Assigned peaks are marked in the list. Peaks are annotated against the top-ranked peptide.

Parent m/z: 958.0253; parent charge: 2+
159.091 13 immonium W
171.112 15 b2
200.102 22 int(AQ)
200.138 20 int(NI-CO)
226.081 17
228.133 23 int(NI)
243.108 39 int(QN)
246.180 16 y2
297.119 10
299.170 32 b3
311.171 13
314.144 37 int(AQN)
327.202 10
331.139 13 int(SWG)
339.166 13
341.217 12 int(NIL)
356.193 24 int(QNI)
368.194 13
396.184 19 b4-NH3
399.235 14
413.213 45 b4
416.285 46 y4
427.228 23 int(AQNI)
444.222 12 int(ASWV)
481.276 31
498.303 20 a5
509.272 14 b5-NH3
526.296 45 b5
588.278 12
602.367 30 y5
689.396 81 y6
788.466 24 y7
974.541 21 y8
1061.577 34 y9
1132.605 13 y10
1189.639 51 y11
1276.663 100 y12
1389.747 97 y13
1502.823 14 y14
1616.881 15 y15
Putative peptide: VAQNILSGASWVSWGLVK (very strong)
Modified residues: none; Molecular formula: C89H139N23O24; Theoretical neutral mass: 1914.0363 Da; Precursor mass error: -0.1 ppm; Explained intensity: 88%; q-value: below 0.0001; Protein match: Spartin (SPART, A0A8C0S5V0); Organism: Canis lupus; Order not shown by the fragments: V1-A2, G15-L16, V17-K18

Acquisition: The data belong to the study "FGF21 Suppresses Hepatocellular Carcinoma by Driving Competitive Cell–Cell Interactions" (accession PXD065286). Source species: Canis lupus familiaris. Proteolytic enzyme: trypsin. Tandem mass spectra were obtained on Q Exactive.